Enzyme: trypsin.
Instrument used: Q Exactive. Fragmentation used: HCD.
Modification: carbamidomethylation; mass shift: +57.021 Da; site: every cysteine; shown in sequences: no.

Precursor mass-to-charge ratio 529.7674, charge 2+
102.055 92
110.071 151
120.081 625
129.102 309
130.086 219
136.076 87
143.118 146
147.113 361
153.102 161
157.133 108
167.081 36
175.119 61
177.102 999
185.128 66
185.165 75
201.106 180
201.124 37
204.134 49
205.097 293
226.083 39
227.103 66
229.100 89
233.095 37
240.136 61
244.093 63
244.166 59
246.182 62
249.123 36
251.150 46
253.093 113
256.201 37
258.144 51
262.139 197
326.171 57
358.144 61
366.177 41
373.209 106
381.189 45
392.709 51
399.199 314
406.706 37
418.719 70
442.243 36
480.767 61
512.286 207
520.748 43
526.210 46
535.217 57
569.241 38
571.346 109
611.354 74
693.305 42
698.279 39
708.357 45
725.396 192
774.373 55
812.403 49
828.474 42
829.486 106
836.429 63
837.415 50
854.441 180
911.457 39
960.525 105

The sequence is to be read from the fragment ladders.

The precursor ion (m/z 529.7674, charge 2+) has a neutral mass of 1057.520 Da.

From a start of water plus a proton (19.018), the y ions read from the C-terminal end:
y1 147.113: +128.095 = K
y2 262.139: +115.026 = D
y3 399.199: +137.060 = H
y4 512.286: +113.087 = L/I
y5 611.354: +99.068 = V
y6 725.396: +114.042 = N
y7 854.441: +129.045 = E
What remains between the final y ion and the whole peptide (MH+)? 204.09 = a gap, perhaps F + G

The steps fix [204.09]ENVLHDK, where a mass stands for residues that they leave open. Leu and Ile weigh the same, so both are written L.

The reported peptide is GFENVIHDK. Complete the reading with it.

The gap of 204.09 is GF, calculated 204.090.
The whole peptide comes to 1057.519 Da, against 1057.520 measured.

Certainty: very high, 99%
Annotated peaks:
a2: 177.102
F immonium: 120.081
y1: 147.113
y3: 399.199
y1-H2O: 129.102
b2: 205.097
y1-NH3: 130.086
y4: 512.286
y2: 262.139
y6: 725.396
y7: 854.441
H immonium: 110.071
internal HD: 253.093
E immonium: 102.055
y5: 611.354
y7-H2O²⁺: 418.719
y7-H2O: 836.429
internal EN: 244.093
y7-NH3: 837.415
internal IH: 251.150
y3-H2O: 381.189
internal IHD: 366.177
internal EN-H2O: 226.083